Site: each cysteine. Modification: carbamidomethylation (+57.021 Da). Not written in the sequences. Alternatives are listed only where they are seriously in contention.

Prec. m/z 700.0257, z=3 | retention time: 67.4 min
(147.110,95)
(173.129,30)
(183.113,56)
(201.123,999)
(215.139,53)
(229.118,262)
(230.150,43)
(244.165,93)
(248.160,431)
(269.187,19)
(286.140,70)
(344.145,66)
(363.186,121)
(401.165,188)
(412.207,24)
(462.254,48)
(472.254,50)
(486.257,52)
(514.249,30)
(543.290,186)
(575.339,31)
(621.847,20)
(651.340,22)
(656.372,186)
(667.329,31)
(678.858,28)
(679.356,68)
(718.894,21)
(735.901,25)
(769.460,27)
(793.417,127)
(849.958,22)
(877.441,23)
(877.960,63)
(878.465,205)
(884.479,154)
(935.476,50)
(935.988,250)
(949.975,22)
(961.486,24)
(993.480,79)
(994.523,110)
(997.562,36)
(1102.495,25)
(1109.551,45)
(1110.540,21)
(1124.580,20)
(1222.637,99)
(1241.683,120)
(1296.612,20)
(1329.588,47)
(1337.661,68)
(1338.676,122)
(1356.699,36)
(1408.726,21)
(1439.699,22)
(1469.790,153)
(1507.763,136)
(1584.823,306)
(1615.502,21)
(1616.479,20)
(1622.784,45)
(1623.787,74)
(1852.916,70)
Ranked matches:
1. DLDGLDIDGQDRPILVDTK, 99%
Modified residues: none; Calculated mass: 2097.0590 Da; Precursor mass error: -1.8 ppm; Share of listed intensity explained: 54%; Bond coverage: 12 of 18; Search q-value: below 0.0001; Protein match: Amidohydrolase 3 domain-containing protein (SMACR_01410, A0A8S8ZXU6); Position in protein: 141-159; Protein's organism: Sordaria macrospora; Neutral mass: 2097.055 Da
Peak labels: y1 +K = 147.110 | y2 +T = 248.160 | y3 +D = 363.186 | y4 +V = 462.254 | y5 +L = 575.339 | y11 = 1241.683 | y12 +D = 1356.699 | y12^2 = 678.858 | y13 +I = 1469.790 | y14 +D = 1584.823 | y16^2 +GL = 877.960 | y17^2 +D = 935.476 | b2 +DL = 229.118 | b3 +D = 344.145 | b4 +G = 401.165 | b5 +L = 514.249 | y2-H2O = 230.150 | y17-NH3 = 1852.916 | a2 = 201.123 | a5 = 486.257 | internal LDG = 286.140
Probable second peptide in the scan: ISM[Oxidation]EDAHTTVLDLLANNPK, charge 3, m/z 700.02; its peaks: y2 = 244.165 | y4 = 472.254 | y5 = 543.290 | y6 = 656.372 | y8 = 884.479 | y9 = 997.562 | b12 = 1329.588

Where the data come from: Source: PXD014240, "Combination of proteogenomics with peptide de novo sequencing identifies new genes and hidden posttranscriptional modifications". The sample derives from Sordaria macrospora. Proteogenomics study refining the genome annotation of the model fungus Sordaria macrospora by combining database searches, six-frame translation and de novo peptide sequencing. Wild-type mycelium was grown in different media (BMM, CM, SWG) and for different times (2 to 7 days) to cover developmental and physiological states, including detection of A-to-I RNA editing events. Sample details: strain: R19027 (wild type); genotype: wild type; genome: PRJNA391581; material: mycelium; time: 7 days; medium: BMM liquid medium; method: trypsin digestion, pH 8. Peptides were produced with trypsin as the protease.